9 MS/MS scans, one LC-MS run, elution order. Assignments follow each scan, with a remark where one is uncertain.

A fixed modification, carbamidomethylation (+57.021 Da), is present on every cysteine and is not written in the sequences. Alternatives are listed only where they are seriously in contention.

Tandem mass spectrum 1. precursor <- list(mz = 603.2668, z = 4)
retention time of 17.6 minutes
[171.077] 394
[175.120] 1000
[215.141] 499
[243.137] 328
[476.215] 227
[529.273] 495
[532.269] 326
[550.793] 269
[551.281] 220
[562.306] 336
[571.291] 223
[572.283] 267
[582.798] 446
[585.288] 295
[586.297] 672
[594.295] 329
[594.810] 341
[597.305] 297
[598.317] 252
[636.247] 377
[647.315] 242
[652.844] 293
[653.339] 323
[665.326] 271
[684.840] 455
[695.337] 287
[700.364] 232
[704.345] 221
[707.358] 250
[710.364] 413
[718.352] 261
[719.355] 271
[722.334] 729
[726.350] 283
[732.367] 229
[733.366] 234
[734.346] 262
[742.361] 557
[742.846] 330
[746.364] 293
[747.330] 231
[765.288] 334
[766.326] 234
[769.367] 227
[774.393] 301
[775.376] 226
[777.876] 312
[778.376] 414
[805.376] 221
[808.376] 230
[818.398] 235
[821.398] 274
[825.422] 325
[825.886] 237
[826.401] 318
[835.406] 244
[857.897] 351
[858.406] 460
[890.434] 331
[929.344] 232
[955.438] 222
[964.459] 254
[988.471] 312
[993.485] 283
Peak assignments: no ion series assigned
Suggested sequence: none found

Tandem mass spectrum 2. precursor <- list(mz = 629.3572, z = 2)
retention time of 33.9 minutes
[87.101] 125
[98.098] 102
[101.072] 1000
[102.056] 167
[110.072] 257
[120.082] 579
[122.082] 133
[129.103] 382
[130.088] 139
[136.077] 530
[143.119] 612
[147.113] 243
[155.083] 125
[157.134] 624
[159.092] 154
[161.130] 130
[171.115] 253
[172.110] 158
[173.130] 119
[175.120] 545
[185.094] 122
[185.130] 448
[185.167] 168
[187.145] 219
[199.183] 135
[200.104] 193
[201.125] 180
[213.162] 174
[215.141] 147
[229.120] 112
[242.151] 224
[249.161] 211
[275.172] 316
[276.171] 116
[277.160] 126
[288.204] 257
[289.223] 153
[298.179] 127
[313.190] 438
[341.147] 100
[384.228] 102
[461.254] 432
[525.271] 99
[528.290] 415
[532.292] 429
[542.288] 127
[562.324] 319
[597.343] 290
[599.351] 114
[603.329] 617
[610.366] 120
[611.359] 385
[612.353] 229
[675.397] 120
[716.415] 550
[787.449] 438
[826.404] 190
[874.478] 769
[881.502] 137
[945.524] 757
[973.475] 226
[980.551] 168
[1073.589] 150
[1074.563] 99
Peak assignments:
y1	147.113
y6	716.415
y7	787.449
y11	1073.589
b2	185.130
b3	242.151
b7	542.288
y1-18	129.103
y1-17	130.088
y2-17	201.125
y11-18(2+)	528.290
a2	157.134
Imm-Q	101.072
Suggested sequence: ALGSAAADAQR[+28.0313]AK - long shot, 30%; ALGASAADAQR[+28.0313]AK - long shot, 10%
Two adjacent residues could be the other way round.

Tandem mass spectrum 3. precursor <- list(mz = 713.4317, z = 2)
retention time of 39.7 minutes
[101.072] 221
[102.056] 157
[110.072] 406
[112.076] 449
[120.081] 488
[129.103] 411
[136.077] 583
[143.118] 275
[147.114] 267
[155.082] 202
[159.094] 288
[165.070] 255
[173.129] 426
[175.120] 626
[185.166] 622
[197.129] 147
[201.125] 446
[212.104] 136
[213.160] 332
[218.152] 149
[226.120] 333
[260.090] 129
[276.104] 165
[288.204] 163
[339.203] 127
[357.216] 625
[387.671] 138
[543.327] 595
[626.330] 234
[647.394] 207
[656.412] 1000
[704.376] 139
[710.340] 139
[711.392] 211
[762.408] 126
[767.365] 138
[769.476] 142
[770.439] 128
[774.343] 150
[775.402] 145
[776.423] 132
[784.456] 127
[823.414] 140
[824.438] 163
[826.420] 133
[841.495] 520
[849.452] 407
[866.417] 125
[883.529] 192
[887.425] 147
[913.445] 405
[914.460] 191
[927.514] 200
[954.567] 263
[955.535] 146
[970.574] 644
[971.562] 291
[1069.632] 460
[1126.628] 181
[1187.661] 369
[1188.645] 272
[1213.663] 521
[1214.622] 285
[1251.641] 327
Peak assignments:
y1	175.120
y2	288.204
y6	656.412
y8	883.529
y9	970.574
y10	1069.632
b2	201.125
b3	357.216
b7	770.439
b3-18	339.203
a2	173.129
Suggested sequence: SLK[+27.9949]VSNIPVTAIR - very likely, 85%
Error: +9.6 ppm

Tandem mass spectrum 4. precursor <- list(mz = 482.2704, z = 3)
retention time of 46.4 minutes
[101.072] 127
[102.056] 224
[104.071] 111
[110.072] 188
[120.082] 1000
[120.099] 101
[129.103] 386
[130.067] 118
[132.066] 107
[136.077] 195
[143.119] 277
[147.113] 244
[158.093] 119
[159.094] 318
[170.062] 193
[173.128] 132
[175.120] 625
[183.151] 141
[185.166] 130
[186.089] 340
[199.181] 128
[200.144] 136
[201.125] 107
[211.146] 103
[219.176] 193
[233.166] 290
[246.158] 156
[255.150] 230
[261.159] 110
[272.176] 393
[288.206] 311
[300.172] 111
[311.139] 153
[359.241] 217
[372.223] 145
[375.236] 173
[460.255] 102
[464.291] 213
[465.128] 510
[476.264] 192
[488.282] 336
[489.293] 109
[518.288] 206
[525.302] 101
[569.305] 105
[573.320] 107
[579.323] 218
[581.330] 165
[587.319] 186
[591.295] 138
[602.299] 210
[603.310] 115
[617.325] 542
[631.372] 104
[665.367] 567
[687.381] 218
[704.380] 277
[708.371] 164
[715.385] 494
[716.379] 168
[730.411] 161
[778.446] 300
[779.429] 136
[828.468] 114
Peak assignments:
y1	175.120
y2	246.158
y3	359.241
y4	488.282
y5	617.325
y6	730.411
y10(2+)	587.319
b5	602.299
b6	715.385
b7	828.468
y1-17	158.093
precursor-18(3+)	476.264
Imm-E	102.056
Imm-W	159.094
Suggested sequence: K[+14.0157]EWSGLLEELAR - toss-up, 45%; KE[+14.0157]WSGLLEELAR - toss-up, 40%
The peaks do not settle the modification site.

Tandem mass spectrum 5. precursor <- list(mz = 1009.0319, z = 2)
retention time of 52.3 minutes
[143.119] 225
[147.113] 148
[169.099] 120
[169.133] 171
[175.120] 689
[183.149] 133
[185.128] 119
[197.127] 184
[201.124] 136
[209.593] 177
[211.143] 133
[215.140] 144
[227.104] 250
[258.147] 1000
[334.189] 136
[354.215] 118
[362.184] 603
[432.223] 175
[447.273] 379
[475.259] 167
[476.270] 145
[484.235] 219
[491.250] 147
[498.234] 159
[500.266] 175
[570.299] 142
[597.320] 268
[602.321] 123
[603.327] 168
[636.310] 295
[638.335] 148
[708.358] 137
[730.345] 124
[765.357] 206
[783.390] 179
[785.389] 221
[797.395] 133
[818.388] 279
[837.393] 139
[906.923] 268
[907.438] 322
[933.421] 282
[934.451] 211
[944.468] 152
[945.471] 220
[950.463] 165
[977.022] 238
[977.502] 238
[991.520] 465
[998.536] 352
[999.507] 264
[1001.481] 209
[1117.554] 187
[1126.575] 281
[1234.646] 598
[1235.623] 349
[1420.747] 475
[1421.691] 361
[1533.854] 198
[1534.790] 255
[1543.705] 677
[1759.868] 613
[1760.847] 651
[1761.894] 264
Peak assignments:
y1	175.120
y5	636.310
y6	765.357
y8	991.520
y11	1234.646
y12	1420.747
y15	1759.868
b2	258.147
b4	484.235
b5	597.320
b6	783.390
b10(2+)	570.299
Suggested sequence: K[+14.0157]DPELWGSVLLESNPYR - very likely, 85%
Error: +8.7 ppm
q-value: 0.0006

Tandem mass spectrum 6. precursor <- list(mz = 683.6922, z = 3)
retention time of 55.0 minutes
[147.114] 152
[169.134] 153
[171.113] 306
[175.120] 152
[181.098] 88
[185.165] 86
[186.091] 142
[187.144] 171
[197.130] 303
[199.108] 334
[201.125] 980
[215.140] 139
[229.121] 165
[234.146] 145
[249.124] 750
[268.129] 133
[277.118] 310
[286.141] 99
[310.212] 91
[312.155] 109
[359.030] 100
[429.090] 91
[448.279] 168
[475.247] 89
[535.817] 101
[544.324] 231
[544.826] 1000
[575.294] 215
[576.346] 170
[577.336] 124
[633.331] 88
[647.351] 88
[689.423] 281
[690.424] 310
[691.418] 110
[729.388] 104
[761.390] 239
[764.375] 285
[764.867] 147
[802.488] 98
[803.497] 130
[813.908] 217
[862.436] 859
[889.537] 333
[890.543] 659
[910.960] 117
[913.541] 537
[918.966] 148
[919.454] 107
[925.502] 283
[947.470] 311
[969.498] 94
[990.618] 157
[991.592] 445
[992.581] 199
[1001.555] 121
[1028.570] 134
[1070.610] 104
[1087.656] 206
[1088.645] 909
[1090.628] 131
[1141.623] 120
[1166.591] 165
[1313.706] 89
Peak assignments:
y1	147.114
y8	913.541
y9	1028.570
y17(2+)	910.960
b2	229.121
a2	201.125
Suggested sequence: DISSDAFTALDPLGDK[+14.0157]EIK - long shot, 20%; DISSDAFTALDPLGDKE[+14.0157]IK - long shot, 10%; DISSDAFTALDPLGD[+14.0157]KEIK - long shot, 5%
The peaks do not settle the modification site.

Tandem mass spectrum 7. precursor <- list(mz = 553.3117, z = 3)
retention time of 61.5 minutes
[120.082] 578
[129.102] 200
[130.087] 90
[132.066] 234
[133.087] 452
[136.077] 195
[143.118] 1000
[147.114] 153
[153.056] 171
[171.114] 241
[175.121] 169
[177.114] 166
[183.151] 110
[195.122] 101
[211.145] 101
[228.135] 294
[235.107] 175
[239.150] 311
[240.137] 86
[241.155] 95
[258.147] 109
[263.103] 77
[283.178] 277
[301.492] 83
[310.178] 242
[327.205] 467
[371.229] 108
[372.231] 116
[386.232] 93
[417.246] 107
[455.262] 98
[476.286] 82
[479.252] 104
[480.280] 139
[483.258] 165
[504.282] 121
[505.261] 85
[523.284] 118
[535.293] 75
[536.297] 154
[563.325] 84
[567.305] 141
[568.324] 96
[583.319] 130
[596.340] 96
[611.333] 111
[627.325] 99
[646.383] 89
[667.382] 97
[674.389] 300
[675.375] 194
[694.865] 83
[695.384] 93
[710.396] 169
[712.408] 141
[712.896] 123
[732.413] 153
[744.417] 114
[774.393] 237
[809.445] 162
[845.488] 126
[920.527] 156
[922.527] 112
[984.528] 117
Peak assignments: no ion series assigned
Suggested sequence: unknown

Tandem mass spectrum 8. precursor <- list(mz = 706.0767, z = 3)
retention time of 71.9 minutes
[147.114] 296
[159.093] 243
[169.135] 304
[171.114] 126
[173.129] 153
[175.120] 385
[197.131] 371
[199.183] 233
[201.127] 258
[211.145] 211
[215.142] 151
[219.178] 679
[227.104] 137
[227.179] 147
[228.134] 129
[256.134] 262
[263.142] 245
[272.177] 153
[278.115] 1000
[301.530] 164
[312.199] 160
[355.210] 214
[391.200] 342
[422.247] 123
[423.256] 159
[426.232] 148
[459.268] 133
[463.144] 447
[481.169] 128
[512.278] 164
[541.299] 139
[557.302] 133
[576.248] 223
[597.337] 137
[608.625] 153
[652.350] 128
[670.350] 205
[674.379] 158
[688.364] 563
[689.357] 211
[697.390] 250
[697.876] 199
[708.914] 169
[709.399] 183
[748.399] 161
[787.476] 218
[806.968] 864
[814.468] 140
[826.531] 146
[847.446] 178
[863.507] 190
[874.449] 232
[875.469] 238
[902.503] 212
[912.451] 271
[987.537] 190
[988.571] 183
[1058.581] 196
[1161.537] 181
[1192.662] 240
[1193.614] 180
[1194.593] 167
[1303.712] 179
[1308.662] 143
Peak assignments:
y1	147.114
y8	988.571
y11	1303.712
y11(2+)	652.350
y12(2+)	708.914
y14(2+)	806.968
y15(2+)	863.507
b2	278.115
b3	391.200
internal PVLSD	512.278
Suggested sequence: YNIIPVLSDILQESVK[+28.0313]EK - long shot, 30%

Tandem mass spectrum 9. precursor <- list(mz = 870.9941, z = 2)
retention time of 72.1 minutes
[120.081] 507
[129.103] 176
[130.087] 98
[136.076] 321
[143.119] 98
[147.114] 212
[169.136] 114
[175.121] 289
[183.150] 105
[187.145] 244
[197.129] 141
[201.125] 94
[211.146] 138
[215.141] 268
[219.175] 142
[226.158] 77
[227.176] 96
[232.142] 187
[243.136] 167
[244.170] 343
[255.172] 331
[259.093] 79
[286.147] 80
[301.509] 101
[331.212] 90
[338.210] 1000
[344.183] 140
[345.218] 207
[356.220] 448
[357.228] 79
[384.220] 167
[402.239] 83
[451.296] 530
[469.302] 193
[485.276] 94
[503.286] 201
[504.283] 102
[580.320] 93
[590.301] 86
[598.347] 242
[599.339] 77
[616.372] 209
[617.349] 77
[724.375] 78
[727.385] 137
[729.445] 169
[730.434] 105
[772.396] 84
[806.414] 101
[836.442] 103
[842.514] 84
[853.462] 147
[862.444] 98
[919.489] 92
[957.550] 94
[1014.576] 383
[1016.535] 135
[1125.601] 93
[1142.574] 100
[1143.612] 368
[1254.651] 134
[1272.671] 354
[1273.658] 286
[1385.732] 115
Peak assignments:
y1	147.114
y2	244.170
y3	345.218
y4	402.239
y5	503.286
y6	616.372
y7	729.445
y9	957.550
y10	1014.576
y11	1143.612
y12	1272.671
y13	1385.732
b2	255.172
b3	356.220
b4	469.302
b5	598.347
b6	727.385
b10	1125.601
y1-18	129.103
y1-17	130.087
y2-18	226.158
y4-18	384.220
y5-18	485.276
y6-17	599.339
y12-18	1254.651
b3-18	338.210
b4-18	451.296
a2	227.176
internal IT-28	187.145
internal IT-18	197.129
internal IT	215.141
internal LE	243.136
internal EE	259.093
internal TLE	344.183
Suggested sequence: [+27.9949]-IITLEEGDIILTGTPK - very likely, 90%
Error: +10.3 ppm
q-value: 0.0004

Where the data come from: Taxonomy: Homo sapiens. Recorded for this sample: material: kidney biopsy, formalin-fixed paraffin-embedded; clinical group: focal segmental glomerulosclerosis (children). The digest was prepared with trypsin. Fragment spectra were generated by HCD and measured on Q Exactive HF.